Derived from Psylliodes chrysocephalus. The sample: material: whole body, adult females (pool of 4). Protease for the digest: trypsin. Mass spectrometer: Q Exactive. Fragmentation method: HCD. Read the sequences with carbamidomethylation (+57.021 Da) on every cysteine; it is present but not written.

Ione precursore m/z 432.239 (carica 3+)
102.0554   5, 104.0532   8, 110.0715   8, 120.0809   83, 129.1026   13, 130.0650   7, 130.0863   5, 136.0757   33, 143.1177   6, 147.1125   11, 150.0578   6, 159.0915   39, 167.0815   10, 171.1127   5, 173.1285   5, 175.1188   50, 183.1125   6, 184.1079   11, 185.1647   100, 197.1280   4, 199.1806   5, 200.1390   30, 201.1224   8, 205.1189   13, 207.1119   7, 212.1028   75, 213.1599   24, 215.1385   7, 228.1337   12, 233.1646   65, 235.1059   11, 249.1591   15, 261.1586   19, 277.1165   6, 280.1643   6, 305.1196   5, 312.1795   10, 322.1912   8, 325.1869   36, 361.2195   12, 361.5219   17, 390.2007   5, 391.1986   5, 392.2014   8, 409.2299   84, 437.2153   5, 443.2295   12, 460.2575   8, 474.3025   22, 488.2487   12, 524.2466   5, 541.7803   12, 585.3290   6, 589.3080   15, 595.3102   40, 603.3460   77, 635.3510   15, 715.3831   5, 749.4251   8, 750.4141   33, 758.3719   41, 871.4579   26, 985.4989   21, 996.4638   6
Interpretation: VLPNLYWPHR
Confidence: very strong, 99%
Elemental formula: C63H91N17O13
Theoretical neutral mass: 1293.6982 Da
Backbone bonds with an ion: 8 of 9
Organism: Psylliodes chrysocephalus
Observed mass: 1293.695 Da
Order not shown by the fragments: V1-L2
Peak assignments:
m/z 110.0715: imm(H)
m/z 136.0757: imm(Y)
m/z 159.0915: imm(W)
m/z 175.1188: y1+
m/z 185.1647: a2+
m/z 205.1189: y3++
m/z 213.1599: b2+
m/z 312.1795: y2+
m/z 325.1869: internal-LPN
m/z 361.5219: y8+++
m/z 391.1986: internal-NLY
m/z 392.2014: y3-NH3+
m/z 409.2299: y3+
m/z 488.2487: internal-PNLY
m/z 541.7803: y8++
m/z 595.3102: y4+
m/z 758.3719: y5+
m/z 871.4579: y6+
m/z 985.4989: y7+